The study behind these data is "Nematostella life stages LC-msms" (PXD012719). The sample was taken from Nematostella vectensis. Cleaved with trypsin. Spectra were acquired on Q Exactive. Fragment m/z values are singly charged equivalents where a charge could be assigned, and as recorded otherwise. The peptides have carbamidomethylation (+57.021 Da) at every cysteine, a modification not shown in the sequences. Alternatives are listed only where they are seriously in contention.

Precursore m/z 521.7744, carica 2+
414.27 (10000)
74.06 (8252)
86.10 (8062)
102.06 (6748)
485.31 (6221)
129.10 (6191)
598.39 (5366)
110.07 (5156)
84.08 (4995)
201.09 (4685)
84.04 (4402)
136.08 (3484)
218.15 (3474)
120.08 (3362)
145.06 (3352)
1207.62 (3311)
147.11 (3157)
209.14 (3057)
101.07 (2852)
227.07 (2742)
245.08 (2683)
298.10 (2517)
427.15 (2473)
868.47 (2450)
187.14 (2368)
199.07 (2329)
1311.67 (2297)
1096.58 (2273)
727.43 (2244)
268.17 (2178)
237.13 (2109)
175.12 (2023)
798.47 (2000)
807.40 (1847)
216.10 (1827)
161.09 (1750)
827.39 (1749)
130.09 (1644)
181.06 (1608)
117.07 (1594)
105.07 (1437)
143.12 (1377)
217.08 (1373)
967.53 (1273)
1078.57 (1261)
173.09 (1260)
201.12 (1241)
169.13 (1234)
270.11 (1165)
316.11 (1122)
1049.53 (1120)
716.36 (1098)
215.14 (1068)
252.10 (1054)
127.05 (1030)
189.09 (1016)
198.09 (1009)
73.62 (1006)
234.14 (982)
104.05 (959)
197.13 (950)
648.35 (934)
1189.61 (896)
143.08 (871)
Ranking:
  EDAELAPVAK	0.99
Modifications: none
Formula: C45H75N11O17
Calculated monoisotopic mass: 1041.5342 Da
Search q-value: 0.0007
Source protein: Staphylococcal nuclease domain-containing protein 1 (NEMVEDRAFT_v1g183195, A7RXU0)
Location: 371-380
Protein's organism: Nematostella vectensis
Identified fragments:
414.27 (10000) y4
74.06 (8252) unknown
86.10 (8062) Imm-L/I
102.06 (6748) a1
485.31 (6221) y5
129.10 (6191) y1-H2O
598.39 (5366) y6
110.07 (5156) unknown
84.08 (4995) Imm-K-NH3
201.09 (4685) unknown
84.04 (4402) Imm-E-H2O
136.08 (3484) unknown
218.15 (3474) y2
120.08 (3362) unknown
145.06 (3352) unknown
1207.62 (3311) unknown
147.11 (3157) y1
209.14 (3057) unknown
101.07 (2852) unknown
227.07 (2742) b2-H2O
245.08 (2683) b2
298.10 (2517) b3-H2O
427.15 (2473) b4-H2O
868.47 (2450) unknown
187.14 (2368) unknown
199.07 (2329) unknown
1311.67 (2297) unknown
1096.58 (2273) unknown
727.43 (2244) y7
268.17 (2178) internal-APV
237.13 (2109) unknown
175.12 (2023) unknown
798.47 (2000) y8
807.40 (1847) unknown
216.10 (1827) unknown
161.09 (1750) unknown
827.39 (1749) unknown
130.09 (1644) y1-NH3
181.06 (1608) unknown
117.07 (1594) unknown
105.07 (1437) unknown
143.12 (1377) unknown
217.08 (1373) a2
967.53 (1273) unknown
1078.57 (1261) unknown
173.09 (1260) unknown
201.12 (1241) y2-NH3
169.13 (1234) unknown
270.11 (1165) unknown
316.11 (1122) b3
1049.53 (1120) unknown
716.36 (1098) unknown
215.14 (1068) unknown
252.10 (1054) unknown
127.05 (1030) unknown
189.09 (1016) unknown
198.09 (1009) unknown
73.62 (1006) unknown
234.14 (982) unknown
104.05 (959) unknown
197.13 (950) unknown
648.35 (934) unknown
1189.61 (896) unknown
143.08 (871) unknown